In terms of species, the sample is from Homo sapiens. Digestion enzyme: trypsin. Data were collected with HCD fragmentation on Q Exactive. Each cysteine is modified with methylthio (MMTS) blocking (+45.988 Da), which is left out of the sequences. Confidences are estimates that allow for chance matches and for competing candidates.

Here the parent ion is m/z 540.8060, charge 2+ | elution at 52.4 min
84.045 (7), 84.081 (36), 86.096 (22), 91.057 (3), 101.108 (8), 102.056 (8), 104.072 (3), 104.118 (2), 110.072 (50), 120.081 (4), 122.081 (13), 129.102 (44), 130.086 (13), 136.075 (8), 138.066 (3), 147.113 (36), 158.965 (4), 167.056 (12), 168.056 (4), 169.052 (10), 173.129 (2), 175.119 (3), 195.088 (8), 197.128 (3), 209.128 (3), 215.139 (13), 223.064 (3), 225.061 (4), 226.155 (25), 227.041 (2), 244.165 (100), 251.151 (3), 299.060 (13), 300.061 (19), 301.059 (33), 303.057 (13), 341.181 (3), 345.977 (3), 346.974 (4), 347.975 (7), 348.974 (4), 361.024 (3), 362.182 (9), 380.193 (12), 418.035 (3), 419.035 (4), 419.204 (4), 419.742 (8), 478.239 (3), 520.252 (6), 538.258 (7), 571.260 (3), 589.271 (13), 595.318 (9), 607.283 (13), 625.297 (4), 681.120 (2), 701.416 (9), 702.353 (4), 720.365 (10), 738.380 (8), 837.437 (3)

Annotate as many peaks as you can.
y2: 244.165
immonium H: 110.072
y1-H2O: 129.102
immonium K-NH3: 84.081
y1: 147.113
y2-H2O: 226.155
immonium L/I: 86.096
y1-NH3: 130.086
a2: 215.139
b6-H2O: 607.283
b3: 380.193
b7-H2O: 720.365
b3-H2O: 362.182
y7: 701.416
immonium K: 101.108
y8++: 419.742
b7: 738.380
internal HG: 195.088
a1: 102.056
b5: 538.258
immonium E-H2O: 84.045
b5-H2O: 520.252
b6: 625.297
b4-H2O: 419.204
internal VP: 197.128
internal LH: 251.151
b8: 837.437

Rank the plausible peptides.
ELHGTSIVPK (99%)

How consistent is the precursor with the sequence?
The deviation from the calculated m/z of 540.8060 is -0.1 ppm.